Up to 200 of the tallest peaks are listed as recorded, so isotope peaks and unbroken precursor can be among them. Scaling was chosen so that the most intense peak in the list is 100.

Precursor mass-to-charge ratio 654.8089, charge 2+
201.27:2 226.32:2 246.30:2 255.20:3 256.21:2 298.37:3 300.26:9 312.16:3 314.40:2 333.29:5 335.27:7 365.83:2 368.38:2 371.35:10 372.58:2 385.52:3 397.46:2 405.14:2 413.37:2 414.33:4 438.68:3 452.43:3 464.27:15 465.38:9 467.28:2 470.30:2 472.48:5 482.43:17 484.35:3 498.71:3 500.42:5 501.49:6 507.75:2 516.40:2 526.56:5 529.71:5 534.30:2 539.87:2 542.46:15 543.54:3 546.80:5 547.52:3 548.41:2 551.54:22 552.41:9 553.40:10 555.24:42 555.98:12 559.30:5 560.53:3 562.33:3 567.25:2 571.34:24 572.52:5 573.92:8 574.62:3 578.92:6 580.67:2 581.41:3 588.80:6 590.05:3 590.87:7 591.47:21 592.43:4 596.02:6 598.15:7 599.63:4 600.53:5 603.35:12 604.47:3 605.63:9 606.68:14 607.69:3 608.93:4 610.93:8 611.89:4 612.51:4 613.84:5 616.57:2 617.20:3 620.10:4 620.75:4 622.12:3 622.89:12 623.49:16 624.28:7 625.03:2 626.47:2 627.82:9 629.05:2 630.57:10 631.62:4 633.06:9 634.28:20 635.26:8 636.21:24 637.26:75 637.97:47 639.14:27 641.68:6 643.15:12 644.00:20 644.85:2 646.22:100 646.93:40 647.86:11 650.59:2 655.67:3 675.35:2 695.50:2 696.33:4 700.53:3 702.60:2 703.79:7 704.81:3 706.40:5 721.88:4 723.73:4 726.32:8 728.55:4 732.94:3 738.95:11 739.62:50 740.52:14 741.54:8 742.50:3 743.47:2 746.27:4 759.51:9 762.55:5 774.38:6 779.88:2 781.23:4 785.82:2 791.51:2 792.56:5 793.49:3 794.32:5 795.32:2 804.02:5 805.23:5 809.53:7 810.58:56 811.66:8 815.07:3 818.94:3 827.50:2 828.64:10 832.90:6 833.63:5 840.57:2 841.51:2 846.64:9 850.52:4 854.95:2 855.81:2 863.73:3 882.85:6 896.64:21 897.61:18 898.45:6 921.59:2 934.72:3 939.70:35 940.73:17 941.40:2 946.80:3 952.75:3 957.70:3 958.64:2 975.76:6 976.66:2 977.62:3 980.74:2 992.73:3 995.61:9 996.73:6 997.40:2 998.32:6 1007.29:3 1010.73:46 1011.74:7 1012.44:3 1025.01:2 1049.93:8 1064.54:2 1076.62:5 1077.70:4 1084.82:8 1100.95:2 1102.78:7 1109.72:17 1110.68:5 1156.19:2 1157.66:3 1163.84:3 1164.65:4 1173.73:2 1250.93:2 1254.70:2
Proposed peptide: EAIVSAM[Oxidation]EESAR
Probability: 99%
Modified residues: oxidation on M7
Theoretical neutral mass: 1307.6027 Da
Precursor mass error: +0.4 ppm
Explained intensity: 18%
Stretches of unproven order: E1-A2, A11-R12
Identified fragments:
201.27: b2
246.30: y2
314.40: b3
333.29: y3
413.37: b4
482.43: b5-H2O
500.42: b5
553.40: b6-H2O
555.24: y10++
571.34: b6
572.52: b6 M+1
591.47: y5
592.43: y5 M+1
646.22: parent-H2O++
700.53: b7-H2O
809.53: y7
896.64: y8
995.61: y9
996.73: y9 M+1

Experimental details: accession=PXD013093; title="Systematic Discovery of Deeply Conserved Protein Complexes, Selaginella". Organism: Selaginella moellendorffii. Sample conditions: run type: fraction series; material: green tissue; extract: native protein extract, size exclusion chromatography; fraction: SEC fraction 03. Proteolytic enzyme: trypsin. Acquisition instrument: Orbitrap Fusion Lumos. The fragment scans are low resolution (about ±0.5 m/z).